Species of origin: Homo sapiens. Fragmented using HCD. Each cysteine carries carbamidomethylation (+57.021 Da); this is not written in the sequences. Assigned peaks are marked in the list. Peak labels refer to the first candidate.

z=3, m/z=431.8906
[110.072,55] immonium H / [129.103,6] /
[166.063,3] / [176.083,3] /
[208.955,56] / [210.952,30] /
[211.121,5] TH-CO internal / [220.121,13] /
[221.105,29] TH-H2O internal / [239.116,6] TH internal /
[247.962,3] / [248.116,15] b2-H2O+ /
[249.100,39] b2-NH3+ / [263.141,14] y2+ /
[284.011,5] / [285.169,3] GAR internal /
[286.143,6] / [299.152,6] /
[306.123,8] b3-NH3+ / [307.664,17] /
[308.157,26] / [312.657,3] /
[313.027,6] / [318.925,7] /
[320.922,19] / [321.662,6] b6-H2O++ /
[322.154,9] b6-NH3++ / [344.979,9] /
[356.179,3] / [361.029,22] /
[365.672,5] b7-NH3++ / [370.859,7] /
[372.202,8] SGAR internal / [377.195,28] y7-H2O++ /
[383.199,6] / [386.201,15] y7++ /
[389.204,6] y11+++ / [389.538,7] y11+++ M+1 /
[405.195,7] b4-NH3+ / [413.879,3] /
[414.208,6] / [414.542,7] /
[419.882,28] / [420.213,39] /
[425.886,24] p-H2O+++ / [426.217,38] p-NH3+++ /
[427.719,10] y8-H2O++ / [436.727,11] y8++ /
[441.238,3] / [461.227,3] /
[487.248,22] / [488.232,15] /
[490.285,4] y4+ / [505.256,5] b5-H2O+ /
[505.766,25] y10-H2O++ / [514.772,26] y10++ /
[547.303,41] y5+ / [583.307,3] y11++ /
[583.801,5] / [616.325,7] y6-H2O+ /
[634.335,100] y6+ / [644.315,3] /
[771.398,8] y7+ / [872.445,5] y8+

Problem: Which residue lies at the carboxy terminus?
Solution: F = phenylalanine.

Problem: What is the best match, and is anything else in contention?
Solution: QHGVTHSGARPF
Match probability: 0.99